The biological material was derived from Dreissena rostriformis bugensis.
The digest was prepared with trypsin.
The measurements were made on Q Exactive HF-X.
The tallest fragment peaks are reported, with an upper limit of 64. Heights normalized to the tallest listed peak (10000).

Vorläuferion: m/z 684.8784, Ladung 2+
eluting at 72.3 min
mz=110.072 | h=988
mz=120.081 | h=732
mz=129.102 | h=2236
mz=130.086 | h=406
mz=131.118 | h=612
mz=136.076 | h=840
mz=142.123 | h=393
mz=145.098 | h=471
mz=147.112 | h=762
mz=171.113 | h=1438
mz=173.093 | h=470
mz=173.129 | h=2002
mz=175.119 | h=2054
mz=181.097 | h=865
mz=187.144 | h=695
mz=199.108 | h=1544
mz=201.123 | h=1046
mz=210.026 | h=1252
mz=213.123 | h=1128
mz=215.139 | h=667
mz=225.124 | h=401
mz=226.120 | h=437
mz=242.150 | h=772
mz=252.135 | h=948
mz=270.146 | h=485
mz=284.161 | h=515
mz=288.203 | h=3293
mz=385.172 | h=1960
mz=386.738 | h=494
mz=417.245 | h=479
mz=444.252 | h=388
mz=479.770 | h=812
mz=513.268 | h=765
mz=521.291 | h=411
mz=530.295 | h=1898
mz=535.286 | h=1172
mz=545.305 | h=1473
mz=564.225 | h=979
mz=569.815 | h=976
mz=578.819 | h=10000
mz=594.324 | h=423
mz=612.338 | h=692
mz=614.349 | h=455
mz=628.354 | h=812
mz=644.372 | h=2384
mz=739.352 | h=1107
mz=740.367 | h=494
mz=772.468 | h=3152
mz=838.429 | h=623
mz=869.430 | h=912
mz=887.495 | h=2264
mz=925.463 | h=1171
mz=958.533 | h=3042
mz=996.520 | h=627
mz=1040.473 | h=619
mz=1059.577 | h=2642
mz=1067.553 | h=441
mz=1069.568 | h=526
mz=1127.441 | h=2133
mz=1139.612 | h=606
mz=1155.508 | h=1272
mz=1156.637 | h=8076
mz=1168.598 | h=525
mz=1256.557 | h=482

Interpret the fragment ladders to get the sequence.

Converting the precursor at m/z 684.8784 (2+) to neutral mass gives 1367.742 Da.

y series, reading in from the C-terminus, initial value water plus a proton (19.018):
y1 175.119: +156.101 = R
y2 288.203: +113.084 = L/I
y3 417.245: +129.042 = E
y4 545.305: +128.060 = Q
y5 644.372: +99.067 = V
y6 772.468: +128.096 = K
y7 887.495: +115.027 = D
y8 958.533: +71.038 = A
y9 1059.577: +101.044 = T
y10 1156.637: +97.060 = P
From the last y ion to the whole peptide (MH+): 212.11 = a stretch of undetermined residues

Sequence with mass gaps: [gap 212.11]PTADKVQELR. Leu and Ile weigh the same, so both are written L.

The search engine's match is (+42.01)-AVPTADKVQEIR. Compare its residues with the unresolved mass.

Gap 212.11 -> (+42.01)-AV (212.116)
Its calculated mass is 1367.741 Da, and the precursor gives 1367.742.

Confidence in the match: near certain
Matched peaks: 578.82 is y10++, 1156.64 is y10+, 288.20 is y2+, 772.47 is y6+, 958.53 is y8+, 1059.58 is y9+, 644.37 is y5+, 887.50 is y7+, 175.12 is y1+, 385.17 is int. PTAD, 530.30 is y9++, 199.11 is int. PT, 545.31 is y4+, 171.11 is int. PT-CO, 213.12 is b2+, 569.82 is y10-H2O++, 252.14 is int. PTA-H2O, 181.10 is int. PT-H2O, 479.77 is y8++, 628.35 is y11++, 513.27 is int. PTADK, 612.34 is int. PTADKV, 1139.61 is y10-NH3+, 386.74 is y6++, 270.15 is int. PTA, 417.25 is y3+, 145.10 is int. TA-CO, 173.09 is int. TA, 521.29 is y9-H2O++, 444.25 is y7++
Probably co-isolated: ITDDSVC(+57.02)LQYR/2 at m/z 685.32, with 215.14 is b2+, 739.35 is y5+, 838.43 is y6+, 925.46 is y7+, 1155.51 is y9+, 1256.56 is y10+